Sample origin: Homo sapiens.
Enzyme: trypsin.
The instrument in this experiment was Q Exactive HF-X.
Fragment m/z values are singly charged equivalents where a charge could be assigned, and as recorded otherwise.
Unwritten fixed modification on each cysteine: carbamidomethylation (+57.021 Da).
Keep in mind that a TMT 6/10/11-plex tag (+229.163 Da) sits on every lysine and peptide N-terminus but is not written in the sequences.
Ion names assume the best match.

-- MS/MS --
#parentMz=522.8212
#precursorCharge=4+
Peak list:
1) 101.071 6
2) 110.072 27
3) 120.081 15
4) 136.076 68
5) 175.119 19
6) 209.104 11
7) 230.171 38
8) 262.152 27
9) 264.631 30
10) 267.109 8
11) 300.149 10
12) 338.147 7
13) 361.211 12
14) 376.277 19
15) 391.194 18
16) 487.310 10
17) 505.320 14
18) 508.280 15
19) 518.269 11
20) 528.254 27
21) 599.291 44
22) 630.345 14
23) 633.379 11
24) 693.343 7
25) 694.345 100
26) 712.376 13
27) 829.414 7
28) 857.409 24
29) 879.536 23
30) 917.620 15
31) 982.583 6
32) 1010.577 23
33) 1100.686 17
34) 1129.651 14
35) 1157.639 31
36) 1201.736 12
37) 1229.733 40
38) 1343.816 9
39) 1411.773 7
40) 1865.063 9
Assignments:
* 376.277 = y1 +K
* 505.320 = y2 +E
* 633.379 = y3 +Q
* 630.345 = b5
* 1100.686 = b7 +IK
* 1229.733 = b8 +E
* 487.310 = y2-H2O
* 1201.736 = a8
* 101.071 = imm Q
* 230.171 = whole tag
Possible identities:
1. QGASGIKEIIQEK, probability 0.99
Molecular formula: C84[13C]12H165N20[15N]3O27
Theoretical neutral mass: 2087.2559 Da
Matched intensity: 22%
Backbone bonds with an ion: 6 of 12
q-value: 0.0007
Species: Homo sapiens
Order taken from the database: Q1-G5, I6-K7